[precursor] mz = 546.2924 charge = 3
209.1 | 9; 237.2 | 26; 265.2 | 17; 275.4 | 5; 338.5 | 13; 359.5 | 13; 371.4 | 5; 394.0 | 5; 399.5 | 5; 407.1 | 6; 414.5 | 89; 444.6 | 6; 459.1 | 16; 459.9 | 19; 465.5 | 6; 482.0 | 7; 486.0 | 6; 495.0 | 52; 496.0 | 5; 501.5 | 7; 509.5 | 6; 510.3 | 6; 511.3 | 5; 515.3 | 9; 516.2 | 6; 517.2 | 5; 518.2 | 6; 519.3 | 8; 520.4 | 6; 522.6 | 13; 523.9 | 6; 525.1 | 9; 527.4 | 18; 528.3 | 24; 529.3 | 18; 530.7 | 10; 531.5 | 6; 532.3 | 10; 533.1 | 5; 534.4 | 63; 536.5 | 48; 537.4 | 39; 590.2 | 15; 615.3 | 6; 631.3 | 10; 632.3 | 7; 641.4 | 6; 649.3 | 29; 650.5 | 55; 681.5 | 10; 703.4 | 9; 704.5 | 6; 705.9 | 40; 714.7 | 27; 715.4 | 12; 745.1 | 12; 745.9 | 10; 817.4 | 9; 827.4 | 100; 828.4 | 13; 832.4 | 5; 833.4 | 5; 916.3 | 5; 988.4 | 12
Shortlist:
- AHEPTIPSTIADEKK 99%
Chemical formula: C71H117N19O25; Calculated mass: 1635.8468 Da; Mass error: +5.2 ppm; Explained intensity: 28%; Cleavages seen: 7 of 14; Protein: hydroxyacylglutathione hydrolase (BEMITA_LOCUS2616, A0A9P0A334); Protein's organism: Bemisia tabaci; Precursor neutral mass: 1635.855 Da; Order taken from the database: A1-H2, P4-I6, P7-S8, D12-K15
Identified fragments: 209.1 b2, 495.0 y9++, 515.3 b10-H2O++, 518.2 b5-H2O, 519.3 y4, 590.2 y5, 631.3 b6-H2O, 649.3 b6, 650.5 y12++, 703.4 y6, 705.9 y13-H2O++, 714.7 y13++, 833.4 b8, 988.4 y9

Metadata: Species of origin: Bemisia tabaci. Experimental condition: material: whole adult insects; medium: cotton seedlings. For digestion, trypsin was used. The experiment used LTQ Orbitrap Velos as its mass spectrometer. Expect fragment mass errors of up to 0.5 m/z.